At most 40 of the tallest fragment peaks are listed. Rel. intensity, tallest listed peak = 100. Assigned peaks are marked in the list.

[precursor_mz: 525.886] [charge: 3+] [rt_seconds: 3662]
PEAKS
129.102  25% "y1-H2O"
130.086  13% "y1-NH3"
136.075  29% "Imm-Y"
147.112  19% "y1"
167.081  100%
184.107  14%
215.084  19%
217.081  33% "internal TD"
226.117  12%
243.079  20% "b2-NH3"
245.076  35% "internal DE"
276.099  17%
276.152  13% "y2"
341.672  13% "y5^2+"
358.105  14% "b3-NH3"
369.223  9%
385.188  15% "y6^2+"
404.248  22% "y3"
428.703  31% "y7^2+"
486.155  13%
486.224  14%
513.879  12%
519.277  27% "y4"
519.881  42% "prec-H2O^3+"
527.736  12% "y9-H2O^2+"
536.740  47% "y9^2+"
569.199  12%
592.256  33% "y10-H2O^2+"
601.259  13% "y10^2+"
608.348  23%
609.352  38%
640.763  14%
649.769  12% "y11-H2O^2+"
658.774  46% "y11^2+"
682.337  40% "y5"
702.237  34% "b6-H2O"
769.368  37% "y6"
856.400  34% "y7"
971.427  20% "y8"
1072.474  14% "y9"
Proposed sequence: QMDETDSSYDKEK, very high, 99%
PTMs: none; Calculated monoisotopic mass: 1574.6406 Da; Backbone bonds with an ion: 11 of 12; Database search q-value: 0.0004; Precursor neutral mass: 1574.636 Da; Order not shown by the fragments: Q1-M2

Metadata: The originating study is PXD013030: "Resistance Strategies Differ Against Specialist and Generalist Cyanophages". Experimental condition: organism: Synechococcus; treatment: cyanophage infection. Peptides were produced with trypsin as the protease. Fragment spectra were generated by HCD and measured on Q Exactive.